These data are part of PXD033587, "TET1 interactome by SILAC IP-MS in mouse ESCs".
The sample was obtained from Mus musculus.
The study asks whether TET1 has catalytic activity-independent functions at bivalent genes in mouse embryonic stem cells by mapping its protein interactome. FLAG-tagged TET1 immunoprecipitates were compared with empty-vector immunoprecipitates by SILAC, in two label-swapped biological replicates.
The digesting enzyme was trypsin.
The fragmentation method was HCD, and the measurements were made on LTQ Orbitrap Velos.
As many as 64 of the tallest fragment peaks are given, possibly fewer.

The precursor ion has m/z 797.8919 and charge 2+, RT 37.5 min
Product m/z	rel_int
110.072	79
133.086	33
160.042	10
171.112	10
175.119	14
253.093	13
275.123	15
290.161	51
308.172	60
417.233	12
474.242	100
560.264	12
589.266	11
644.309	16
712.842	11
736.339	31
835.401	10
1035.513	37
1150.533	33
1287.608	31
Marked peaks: 175.119 (y1), 474.242 (y4), 589.266 (y5), 736.339 (y6), 835.401 (y7), 1035.513 (y9), 1150.533 (y10), 1287.608 (y11), 644.309 (y11^2+), 712.842 (y12^2+), 171.112 (b2), 308.172 (b3), 560.264 (b5), 290.161 (b3-18), 253.093 (internal HD), 275.123 (internal HH), 110.072 (Imm-H)
Matches:
1) GLHHDTVVFN[Deamidated]GQNR (high)
Modified residues: deamidation on N10; Chemical formula: C68H103N23O22; Precursor error: +2.8 ppm; Cleavages seen: 9 of 13; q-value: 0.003; Taxon: Mus musculus; Residues the ladder does not order: G1-L2, T6-V7, G11-N13